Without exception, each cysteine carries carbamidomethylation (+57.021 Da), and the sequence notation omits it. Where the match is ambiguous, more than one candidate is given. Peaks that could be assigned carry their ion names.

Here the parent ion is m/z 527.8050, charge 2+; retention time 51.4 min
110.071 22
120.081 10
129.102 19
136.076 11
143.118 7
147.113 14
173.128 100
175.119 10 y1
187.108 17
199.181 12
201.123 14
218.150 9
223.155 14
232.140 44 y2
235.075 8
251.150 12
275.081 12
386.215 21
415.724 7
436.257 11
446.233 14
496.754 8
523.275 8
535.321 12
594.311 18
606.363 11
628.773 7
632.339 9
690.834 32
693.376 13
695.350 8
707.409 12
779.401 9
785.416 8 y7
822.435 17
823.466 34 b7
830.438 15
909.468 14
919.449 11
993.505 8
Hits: {"RLPIVEDGR": 0.90}
Mods: none
Monoisotopic mass: 1053.5931 Da
Mass error: +2.2 ppm
Matched intensity: 15%
Cleavages seen: 3 of 8
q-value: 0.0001
Measured neutral mass: 1053.595 Da
Probable second peptide in the scan: M[+15.9949]SDTAVAFAK [z=2] - 147.113 [y1]; 218.150 [y2]; 235.075 [b2]; 436.257 [y4]; 535.321 [y5]; 606.363 [y6]; 707.409 [y7]; 822.435 [y8]; 909.468 [y9]

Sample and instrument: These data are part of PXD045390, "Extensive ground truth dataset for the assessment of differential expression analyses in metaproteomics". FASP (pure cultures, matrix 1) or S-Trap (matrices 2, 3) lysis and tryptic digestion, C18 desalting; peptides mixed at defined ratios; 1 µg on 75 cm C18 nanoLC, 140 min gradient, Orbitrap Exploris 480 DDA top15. The proteins underwent trypsin digestion. Instrument: Orbitrap Exploris 480 (fragmentation by HCD).